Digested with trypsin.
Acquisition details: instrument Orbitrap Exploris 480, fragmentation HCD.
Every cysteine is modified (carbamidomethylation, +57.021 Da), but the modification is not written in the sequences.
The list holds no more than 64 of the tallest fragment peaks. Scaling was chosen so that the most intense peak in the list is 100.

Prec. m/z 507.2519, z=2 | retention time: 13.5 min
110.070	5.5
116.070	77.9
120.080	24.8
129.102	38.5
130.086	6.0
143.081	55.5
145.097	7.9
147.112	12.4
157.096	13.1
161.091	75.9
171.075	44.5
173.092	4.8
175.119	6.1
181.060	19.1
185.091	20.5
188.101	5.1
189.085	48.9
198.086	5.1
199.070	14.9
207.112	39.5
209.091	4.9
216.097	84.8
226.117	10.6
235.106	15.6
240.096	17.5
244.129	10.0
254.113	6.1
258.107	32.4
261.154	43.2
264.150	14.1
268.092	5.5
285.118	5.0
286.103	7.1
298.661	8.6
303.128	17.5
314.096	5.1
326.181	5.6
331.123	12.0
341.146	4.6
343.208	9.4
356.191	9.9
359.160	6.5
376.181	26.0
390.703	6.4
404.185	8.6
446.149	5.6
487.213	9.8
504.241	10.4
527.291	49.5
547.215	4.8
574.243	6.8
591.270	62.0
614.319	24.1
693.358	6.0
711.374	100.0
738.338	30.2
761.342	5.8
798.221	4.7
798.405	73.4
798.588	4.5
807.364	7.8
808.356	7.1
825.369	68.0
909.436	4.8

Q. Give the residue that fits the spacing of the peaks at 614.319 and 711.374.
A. The gap equals 97.055 and corresponds to proline (P), which has a residue mass of 97.053.

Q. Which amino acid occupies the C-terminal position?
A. Arginine, symbol R.

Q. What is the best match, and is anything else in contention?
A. SQSPSPSPAR (confidence 0.99)

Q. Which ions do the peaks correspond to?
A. [(175.119, "y1"), (343.208, "y3"), (527.291, "y5"), (264.150, "y5^2+"), (614.319, "y6"), (711.374, "y7"), (356.191, "y7^2+"), (798.405, "y8"), (216.097, "b2"), (303.128, "b3"), (487.213, "b5"), (326.181, "y3-NH3"), (298.661, "y6-H2O^2+"), (693.358, "y7-H2O"), (390.703, "y8-H2O^2+"), (909.436, "y9-NH3"), (198.086, "b2-H2O"), (199.070, "b2-NH3"), (285.118, "b3-H2O"), (286.103, "b3-NH3"), (188.101, "a2")]
Likely interfering peptide: STSFSQDNK [z=2] - y1 147.112, b2 189.085, y2 261.154, y3 376.181, y4 504.241, y5 591.270, y6 738.338, y7 825.369